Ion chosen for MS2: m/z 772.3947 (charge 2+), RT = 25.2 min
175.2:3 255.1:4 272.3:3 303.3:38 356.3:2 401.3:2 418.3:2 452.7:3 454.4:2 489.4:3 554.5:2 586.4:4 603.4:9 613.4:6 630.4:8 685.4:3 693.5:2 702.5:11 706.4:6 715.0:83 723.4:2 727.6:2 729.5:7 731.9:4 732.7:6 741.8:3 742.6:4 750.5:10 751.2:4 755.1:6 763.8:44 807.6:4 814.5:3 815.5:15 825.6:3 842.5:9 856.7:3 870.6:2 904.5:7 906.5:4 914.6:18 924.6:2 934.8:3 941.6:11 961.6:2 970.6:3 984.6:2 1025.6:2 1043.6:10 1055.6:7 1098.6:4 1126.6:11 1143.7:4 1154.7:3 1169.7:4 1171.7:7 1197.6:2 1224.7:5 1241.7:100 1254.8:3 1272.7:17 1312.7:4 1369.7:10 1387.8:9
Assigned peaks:
  175.2 y1
  303.3 y3
  418.3 y4
  489.4 y5
  603.4 y6
  702.5 y7
  815.5 y8
  914.6 y9
  1043.6 y10
  1171.7 y11
  1272.7 y12
  715.0 y13 2+
  272.3 b2
  630.4 b5
  729.5 b6
  842.5 b7
  941.6 b8
  1055.6 b9
  1126.6 b10
  1241.7 b11
  1312.7 b12
  1369.7 b13
  401.3 y4-NH3
  1025.6 y10-H2O
  1154.7 y11-NH3
  1254.8 y12-H2O
  255.1 b2-NH3
  356.3 b3-NH3
  613.4 b5-NH3
  825.6 b7-NH3
  924.6 b8-NH3
  1224.7 b11-NH3
  814.5 a7
  1098.6 a10
  763.8 precursor-H2O 2+
Likeliest peptide: DRTQEVIVNADAGR
Probability: 0.99
Modifications: none; Elemental formula: C62H106N22O24; Calculated mass: 1542.7750 Da; Explained intensity: 80%; Bonds covered: 13 of 13; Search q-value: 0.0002; Precursor neutral mass: 1542.775 Da; Order taken from the database: none

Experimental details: Sample conditions: run type: fraction series; organism: Candidatus Nanohaloarchaeum antarcticus with Halorubrum lacusprofundi (enrichment co-culture); material: cells (whole cell protein extract); extract: SDS-PAGE gel slice, in-gel trypsin digest; fraction: gel slice 52-95 kDa. The proteins underwent trypsin digestion. The data come from Orbitrap Fusion Lumos. Low-resolution MS/MS; allow 0.5 m/z on fragment masses.